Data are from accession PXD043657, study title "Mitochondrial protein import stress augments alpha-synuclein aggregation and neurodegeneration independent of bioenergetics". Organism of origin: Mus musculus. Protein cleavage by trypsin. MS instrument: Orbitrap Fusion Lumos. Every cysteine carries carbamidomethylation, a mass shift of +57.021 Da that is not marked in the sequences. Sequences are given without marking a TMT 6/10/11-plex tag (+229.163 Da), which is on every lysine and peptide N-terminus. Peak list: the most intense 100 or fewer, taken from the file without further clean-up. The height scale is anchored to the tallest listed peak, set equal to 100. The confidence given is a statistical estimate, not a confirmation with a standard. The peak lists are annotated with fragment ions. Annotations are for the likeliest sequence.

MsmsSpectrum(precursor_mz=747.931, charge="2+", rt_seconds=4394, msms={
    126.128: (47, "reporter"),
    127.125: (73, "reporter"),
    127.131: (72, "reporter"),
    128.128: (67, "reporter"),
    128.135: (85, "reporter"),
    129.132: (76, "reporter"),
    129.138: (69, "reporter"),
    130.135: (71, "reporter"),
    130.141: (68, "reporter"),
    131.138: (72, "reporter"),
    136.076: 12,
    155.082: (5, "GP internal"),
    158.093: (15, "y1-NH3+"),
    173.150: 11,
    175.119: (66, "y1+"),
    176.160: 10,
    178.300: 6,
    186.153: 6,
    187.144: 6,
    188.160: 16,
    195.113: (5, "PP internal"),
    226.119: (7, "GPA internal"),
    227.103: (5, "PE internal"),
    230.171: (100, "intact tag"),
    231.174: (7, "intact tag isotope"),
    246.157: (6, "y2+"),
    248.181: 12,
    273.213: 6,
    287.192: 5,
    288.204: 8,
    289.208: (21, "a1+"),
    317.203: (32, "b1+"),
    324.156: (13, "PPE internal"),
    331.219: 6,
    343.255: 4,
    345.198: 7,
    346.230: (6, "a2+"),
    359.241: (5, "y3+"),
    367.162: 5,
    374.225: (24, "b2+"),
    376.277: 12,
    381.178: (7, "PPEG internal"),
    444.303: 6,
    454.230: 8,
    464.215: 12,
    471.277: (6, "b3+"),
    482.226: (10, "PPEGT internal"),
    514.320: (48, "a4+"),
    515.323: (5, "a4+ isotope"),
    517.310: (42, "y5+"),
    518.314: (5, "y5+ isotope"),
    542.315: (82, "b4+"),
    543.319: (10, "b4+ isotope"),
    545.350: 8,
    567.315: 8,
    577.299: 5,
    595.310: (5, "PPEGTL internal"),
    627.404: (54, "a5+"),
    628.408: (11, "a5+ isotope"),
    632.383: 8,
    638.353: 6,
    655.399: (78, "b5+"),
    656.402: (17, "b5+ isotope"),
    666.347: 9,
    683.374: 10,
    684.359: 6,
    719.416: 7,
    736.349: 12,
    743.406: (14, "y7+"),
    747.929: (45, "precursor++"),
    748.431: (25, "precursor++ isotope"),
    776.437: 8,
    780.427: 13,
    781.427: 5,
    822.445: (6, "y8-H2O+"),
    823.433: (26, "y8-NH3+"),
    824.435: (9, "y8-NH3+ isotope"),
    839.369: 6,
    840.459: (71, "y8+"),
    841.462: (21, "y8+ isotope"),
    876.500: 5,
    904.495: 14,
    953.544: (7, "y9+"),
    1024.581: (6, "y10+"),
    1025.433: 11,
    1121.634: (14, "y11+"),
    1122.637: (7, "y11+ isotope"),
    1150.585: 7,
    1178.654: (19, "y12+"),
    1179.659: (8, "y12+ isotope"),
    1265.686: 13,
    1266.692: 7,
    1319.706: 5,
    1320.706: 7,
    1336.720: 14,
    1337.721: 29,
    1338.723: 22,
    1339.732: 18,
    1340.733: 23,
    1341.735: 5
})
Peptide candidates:
- SGPALPPEGTLAR | 99%
PTMs: only the fixed ones
Chemical formula: C63[13C]4H112N17[15N]O20
Monoisotopic mass: 1493.8405 Da
Bonds covered: 10 of 12
Protein: Catenin delta-2 (Ctnnd2, O35927)
Neutral mass: 1493.847 Da